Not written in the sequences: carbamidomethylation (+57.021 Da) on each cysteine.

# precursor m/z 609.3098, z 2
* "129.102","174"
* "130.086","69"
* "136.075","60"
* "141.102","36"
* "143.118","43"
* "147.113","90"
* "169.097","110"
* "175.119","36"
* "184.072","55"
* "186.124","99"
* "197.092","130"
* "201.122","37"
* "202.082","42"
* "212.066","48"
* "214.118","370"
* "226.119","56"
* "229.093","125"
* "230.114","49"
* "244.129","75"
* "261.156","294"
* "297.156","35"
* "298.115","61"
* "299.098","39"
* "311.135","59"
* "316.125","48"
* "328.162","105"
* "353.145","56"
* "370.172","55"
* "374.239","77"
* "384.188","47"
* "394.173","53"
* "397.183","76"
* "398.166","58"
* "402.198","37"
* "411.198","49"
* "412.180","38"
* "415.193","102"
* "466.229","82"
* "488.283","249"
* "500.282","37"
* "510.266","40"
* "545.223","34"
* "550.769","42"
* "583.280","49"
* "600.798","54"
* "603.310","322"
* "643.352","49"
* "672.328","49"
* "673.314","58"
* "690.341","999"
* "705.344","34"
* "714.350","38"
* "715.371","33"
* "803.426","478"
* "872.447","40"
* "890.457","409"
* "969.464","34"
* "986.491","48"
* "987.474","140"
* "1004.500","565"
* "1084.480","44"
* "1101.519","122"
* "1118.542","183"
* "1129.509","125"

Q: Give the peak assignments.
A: y(1) +K = 147.113; y(2) +N = 261.156; y(3) +I = 374.239; y(4) +N = 488.283; y(5) +N(deam) = 603.310; y(6) +S = 690.341; y(7) +L = 803.426; y(8) +S = 890.457; y(9) +N = 1004.500; y(10) +N = 1118.542; b(2) +VN = 214.118; b(3) +N = 328.162; b(4) +S = 415.193; y(1)-H2O = 129.102; y(1)-NH3 = 130.086; y(2)-NH3 = 244.129; y(6)-H2O = 672.328; y(6)-NH3 = 673.314; y(8)-H2O = 872.447; y(9)-H2O = 986.491; y(9)-NH3 = 987.474; y(10)-NH3 = 1101.519; y(10)-H2O²⁺ = 550.769; b(2)-NH3 = 197.092; b(3)-NH3 = 311.135; b(4)-H2O = 397.183; b(4)-NH3 = 398.166; b(5)-H2O = 510.266; a(2) = 186.124; precursor-NH3²⁺ = 600.798; internal NS-H2O = 184.072; internal SL = 201.122; internal NS = 202.082; internal NN = 229.093; internal NNS-H2O = 298.115; internal NNS = 316.125; internal NSLS = 402.198

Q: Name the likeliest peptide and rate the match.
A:
1. VNNSLSN(deam)NINK	90%
2. VNNSLSNN(deam)INK	10%
The peaks do not settle the modification site.

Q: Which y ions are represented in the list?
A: y1, y2, y3, y4, y5, y6, y7, y8, y9 and y10.

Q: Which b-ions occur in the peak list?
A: b2, b3 and b4.

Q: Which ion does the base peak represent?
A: m/z 690.341 represents y(6), namely the last 6 residues (SNNINK), charge 1+.

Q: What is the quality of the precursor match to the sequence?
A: Taking 609.3097 as the calculated m/z, the error equals +0.2 ppm.